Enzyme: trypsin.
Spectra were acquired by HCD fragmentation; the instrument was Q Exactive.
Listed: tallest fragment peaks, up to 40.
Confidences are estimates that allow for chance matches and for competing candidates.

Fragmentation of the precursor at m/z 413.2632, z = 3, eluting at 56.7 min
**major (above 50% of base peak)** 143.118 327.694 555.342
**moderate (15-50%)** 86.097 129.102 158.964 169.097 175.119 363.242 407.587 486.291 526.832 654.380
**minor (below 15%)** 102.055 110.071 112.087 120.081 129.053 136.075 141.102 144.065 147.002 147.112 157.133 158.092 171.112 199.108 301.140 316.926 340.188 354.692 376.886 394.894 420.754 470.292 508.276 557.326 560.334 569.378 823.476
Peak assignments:
* 175.12 = y1
* 569.38 = y5
* 363.24 = y6++
* 420.75 = y7++
* 470.29 = y8++
* 526.83 = y9++
* 555.34 = y10++
* 158.09 = y1-NH3
* 823.48 = y7-NH3
* 169.10 = b2-NH3
* 141.10 = b3-H2O++
* 407.59 = prec-NH3+++
* 143.12 = internal GL-CO
* 171.11 = internal GL
* 86.10 = imm(L/I)
* 112.09 = imm(R-NH3)
Best candidate: KGLVDRPLALR, 0.99
Modified residues: none
Chemical formula: C55H100N18O14
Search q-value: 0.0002